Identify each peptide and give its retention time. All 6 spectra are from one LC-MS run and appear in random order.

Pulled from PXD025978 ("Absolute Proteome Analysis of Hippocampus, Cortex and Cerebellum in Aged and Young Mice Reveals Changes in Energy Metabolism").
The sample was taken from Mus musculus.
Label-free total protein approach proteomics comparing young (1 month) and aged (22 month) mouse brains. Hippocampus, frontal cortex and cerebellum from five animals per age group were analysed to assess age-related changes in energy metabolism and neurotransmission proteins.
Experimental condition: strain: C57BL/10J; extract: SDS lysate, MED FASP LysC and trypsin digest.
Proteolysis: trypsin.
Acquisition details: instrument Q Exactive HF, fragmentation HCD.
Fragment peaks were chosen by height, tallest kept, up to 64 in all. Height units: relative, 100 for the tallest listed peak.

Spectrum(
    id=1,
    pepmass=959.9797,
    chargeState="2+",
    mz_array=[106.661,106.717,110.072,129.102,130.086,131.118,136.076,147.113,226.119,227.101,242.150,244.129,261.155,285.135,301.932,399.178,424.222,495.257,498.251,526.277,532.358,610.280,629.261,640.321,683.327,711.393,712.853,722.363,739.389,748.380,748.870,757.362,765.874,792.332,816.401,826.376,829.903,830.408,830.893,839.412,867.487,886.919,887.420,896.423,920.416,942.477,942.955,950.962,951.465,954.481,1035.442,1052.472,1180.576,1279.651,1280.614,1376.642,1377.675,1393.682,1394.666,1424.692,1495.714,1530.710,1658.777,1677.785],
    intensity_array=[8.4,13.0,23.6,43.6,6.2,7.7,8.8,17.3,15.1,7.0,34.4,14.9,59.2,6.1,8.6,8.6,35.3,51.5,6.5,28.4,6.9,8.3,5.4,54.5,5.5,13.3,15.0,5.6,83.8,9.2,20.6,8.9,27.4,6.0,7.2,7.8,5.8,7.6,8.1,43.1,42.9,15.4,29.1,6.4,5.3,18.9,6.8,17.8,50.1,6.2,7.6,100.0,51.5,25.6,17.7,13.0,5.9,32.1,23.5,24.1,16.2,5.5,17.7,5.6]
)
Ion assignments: y1 (147.113), y2 (261.155), y3 (424.222), y4 (495.257), y5 (610.280), y7 (826.376), y9 (1052.472), y10 (1180.576), y11 (1279.651), y12 (1393.682), y13(2+) (765.874), y14 (1677.785), y14(2+) (839.412), b2 (242.150), b4 (526.277), b5 (640.321), b6 (739.389), b7 (867.487), b12 (1424.692), b12(2+) (712.853), b13 (1495.714), b13(2+) (748.380), b14 (1658.777), b14(2+) (829.903), b15(2+) (886.919), y1-H2O (129.102), y1-NH3 (130.086), y2-NH3 (244.129), y9-NH3 (1035.442), y12-NH3 (1376.642), y13-NH3(2+) (757.362), y14-H2O(2+) (830.408), y14-NH3(2+) (830.893), b6-NH3 (722.363), a6 (711.393), parent-H2O(2+) (950.962), parent-NH3(2+) (951.465), internal PE (227.101), internal FH (285.135), internal FHN (399.178), internal PECLDA (629.261), immonium H (110.072), immonium Y (136.076), b15(2+) iso1 (887.420)
Putative peptide: LQFHNVKPECLDAYNK (confidence 99%)
Eluted at 58.1 min

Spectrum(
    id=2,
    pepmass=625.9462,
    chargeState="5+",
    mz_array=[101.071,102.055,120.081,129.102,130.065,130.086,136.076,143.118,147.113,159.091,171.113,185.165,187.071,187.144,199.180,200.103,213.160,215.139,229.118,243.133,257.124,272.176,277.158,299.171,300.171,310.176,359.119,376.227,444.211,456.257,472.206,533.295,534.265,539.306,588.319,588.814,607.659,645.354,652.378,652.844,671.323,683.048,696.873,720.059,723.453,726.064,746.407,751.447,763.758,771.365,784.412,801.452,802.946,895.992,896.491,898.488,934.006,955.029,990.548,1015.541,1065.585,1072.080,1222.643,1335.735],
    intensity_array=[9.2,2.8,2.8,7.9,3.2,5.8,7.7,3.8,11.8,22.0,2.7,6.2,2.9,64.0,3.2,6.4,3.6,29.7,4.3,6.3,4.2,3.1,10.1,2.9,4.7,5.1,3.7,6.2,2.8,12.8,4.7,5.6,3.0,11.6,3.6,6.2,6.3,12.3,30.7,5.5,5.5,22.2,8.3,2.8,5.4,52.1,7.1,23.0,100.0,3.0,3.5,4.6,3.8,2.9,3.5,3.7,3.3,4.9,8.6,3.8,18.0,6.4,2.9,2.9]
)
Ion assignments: y1 (147.113), y4 (534.265), y5 (671.323), y6 (784.412), y9 (1065.585), y9(2+) (533.295), y12(2+) (696.873), y13(2+) (746.407), y14(2+) (802.946), y15(2+) (895.992), b4 (456.257), b5(2+) (277.158), b6 (652.378), b7 (751.447), b7(2+) (376.227), b12 (1222.643), b13 (1335.735), y1-H2O (129.102), y1-NH3 (130.086), y10-H2O(2+) (588.319), y10-NH3(2+) (588.814), y11-NH3(2+) (652.844), a7 (723.453), internal VAQ (299.171), internal DADG (359.119), immonium Q (101.071), immonium Y (136.076), immonium W (159.091), y15(2+) iso1 (896.491)
Putative peptide: ARDIPVVIDADGLWLVAQQPALIHSYHK (confidence 98%)
Eluted at 104.3 min

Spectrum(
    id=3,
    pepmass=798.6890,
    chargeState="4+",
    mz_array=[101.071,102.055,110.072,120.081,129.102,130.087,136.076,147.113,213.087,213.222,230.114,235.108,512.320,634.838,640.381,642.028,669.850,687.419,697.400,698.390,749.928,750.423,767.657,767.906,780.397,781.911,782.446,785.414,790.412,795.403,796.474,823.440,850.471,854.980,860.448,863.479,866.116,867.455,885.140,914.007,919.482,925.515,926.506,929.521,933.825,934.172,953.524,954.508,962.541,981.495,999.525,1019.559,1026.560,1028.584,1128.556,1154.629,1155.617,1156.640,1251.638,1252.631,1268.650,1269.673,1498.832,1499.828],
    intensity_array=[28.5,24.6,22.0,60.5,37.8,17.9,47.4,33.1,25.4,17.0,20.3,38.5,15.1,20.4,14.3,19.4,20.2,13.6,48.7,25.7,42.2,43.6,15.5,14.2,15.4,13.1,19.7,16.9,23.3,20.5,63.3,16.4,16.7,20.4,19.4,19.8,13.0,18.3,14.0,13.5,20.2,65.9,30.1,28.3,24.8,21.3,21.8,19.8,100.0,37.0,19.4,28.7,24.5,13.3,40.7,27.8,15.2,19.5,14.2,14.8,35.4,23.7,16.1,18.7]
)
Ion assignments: y1 (147.113), y7 (782.446), y8 (929.521), y9 (1028.584), y10 (1156.640), y14 (1498.832), y14(2+) (749.928), y16(2+) (863.479), y17(2+) (914.007), y18(2+) (962.541), y18(3+) (642.028), y19(2+) (1019.559), b4 (512.320), b5 (640.381), b6 (697.400), b7 (796.474), b8 (925.515), b9 (1026.560), b10 (1154.629), b11 (1268.650), b11(2+) (634.838), y1-H2O (129.102), y1-NH3 (130.087), y16-NH3(2+) (854.980), y18-H2O(2+) (953.524), b11-NH3 (1251.638), b16-NH3(2+) (867.455), internal TQ (230.114), immonium Q (101.071), immonium E (102.055), immonium H (110.072), immonium F (120.081), y14(2+) iso1 (750.423), b11-NH3 iso1 (1252.631), y14 iso1 (1499.828)
Putative peptide: RLLEQGVETQNPTQVGTALQVFHNLGTLK (confidence 99%)
Eluted at 99.8 min

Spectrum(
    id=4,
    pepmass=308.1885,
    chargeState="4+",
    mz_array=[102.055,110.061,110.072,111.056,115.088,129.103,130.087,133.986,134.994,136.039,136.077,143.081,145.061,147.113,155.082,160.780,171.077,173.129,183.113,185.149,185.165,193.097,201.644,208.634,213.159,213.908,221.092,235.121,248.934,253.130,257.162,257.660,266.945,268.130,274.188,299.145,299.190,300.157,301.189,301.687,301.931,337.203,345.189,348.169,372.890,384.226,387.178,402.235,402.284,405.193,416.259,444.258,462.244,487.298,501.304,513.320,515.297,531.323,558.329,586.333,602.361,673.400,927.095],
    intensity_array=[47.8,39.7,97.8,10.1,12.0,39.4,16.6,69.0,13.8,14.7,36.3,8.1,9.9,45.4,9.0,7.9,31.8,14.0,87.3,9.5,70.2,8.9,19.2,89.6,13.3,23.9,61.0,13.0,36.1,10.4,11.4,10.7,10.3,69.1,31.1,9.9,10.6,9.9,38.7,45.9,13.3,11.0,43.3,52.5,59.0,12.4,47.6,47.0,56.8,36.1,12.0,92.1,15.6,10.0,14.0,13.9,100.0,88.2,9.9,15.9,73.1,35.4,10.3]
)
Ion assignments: y1 (147.113), y3 (402.284), y3(2+) (201.644), y4 (531.323), y5 (602.361), y5(2+) (301.687), y6 (673.400), y6(2+) (337.203), y10(3+) (372.890), y1-H2O (129.103), y1-NH3 (130.087), y4-H2O (513.320), y4-H2O(2+) (257.162), b2-H2O (183.113), a2 (173.129), internal AEV (300.157), internal SRT (345.189), internal SRTV (444.258), immonium E (102.055)
Putative peptide: ISRTVAAEVRK (confidence 99%)
Eluted at 20.2 min

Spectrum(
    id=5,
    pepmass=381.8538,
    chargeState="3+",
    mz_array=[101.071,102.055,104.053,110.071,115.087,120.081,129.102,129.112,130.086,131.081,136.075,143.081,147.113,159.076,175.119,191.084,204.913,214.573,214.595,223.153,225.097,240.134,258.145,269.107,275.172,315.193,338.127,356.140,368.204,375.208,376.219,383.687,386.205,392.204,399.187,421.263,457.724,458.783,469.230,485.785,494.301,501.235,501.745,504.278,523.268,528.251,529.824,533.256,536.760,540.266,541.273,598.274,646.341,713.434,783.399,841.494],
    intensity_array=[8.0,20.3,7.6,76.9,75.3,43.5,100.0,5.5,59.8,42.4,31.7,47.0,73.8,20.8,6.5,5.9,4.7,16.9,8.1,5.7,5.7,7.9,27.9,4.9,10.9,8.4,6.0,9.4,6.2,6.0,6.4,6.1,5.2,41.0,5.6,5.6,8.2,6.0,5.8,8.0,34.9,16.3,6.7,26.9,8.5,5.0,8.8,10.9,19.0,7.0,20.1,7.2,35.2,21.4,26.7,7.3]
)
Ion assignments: y1 (147.113), y2 (275.172), y4 (533.256), y5 (646.341), y6 (783.399), y6(2+) (392.204), y7(2+) (457.724), y8(2+) (501.235), y9(2+) (536.760), b2 (143.081), y1-H2O (129.102), y1-NH3 (130.086), y2-NH3 (258.145), y3-H2O (386.205), y6-NH3(2+) (383.687), a2 (115.087), internal AS-CO (131.081), internal AS (159.076), internal MH (269.107), internal SMH-H2O (338.127), internal SMH (356.140), immonium Q (101.071), immonium E (102.055), immonium M (104.053), immonium H (110.071)
Putative peptide: AASMHLEEQK (confidence 99%)
Eluted at 22.1 min

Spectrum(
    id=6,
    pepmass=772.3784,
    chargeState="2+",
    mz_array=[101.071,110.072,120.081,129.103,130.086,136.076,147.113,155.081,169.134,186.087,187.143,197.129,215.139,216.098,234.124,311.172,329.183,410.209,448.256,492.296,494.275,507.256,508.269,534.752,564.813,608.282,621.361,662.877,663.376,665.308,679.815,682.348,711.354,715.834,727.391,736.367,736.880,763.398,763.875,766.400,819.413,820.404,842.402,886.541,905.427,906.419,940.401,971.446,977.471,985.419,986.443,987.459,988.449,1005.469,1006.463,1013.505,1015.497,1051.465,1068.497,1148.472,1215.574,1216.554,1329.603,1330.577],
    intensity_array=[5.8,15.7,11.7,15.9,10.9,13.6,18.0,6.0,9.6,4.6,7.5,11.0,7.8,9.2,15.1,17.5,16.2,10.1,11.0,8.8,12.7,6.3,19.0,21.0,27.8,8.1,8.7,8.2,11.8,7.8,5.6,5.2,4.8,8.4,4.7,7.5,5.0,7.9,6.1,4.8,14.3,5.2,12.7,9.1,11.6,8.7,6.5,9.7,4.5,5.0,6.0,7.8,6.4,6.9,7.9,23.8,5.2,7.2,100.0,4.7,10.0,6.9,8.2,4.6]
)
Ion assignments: y1 (147.113), y5 (711.354), y6 (842.402), y7 (971.446), y8 (1068.497), y8(2+) (534.752), y9 (1215.574), y9(2+) (608.282), y10 (1329.603), y10(2+) (665.308), y11(2+) (715.834), b2 (215.139), b3 (329.183), y1-H2O (129.103), y1-NH3 (130.086), y8-NH3 (1051.465), b2-H2O (197.129), b3-H2O (311.172), b10-H2O (1216.554), a2 (187.143), internal TN (216.098), immonium F (120.081), immonium Y (136.076)
Putative peptide: LTNFPEMMNRYK (confidence 99%)
Eluted at 65.2 min